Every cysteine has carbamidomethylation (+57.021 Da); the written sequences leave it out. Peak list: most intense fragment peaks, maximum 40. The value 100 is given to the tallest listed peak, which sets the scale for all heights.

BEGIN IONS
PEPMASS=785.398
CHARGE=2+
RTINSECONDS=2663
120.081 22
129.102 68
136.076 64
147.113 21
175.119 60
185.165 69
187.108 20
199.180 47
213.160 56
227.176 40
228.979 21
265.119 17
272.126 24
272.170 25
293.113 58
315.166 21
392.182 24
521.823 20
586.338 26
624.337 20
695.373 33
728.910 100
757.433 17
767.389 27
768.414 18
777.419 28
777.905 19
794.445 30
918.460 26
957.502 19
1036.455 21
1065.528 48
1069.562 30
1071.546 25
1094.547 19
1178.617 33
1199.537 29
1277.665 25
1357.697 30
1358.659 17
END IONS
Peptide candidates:
1) YEVLFDDAGSIGKR (prob. 90%)
Bond coverage: 5 of 13; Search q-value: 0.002; Order not shown by the fragments: Y1-E2, D6-K13
What each peak is: 120.08 is imm. F | 136.08 is imm. Y | 175.12 is y1 | 265.12 is a2 | 293.11 is b2 | 315.17 is int GSIG | 392.18 is b3 | 918.46 is y9 | 1065.53 is y10 | 1178.62 is y11

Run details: Conditions of this sample: organism: Metallosphaera javensis; material: whole cells; treatment: none (host monoculture). Protein cleavage by trypsin. The instrument in this experiment was Orbitrap Exploris 480; ions were fragmented by HCD.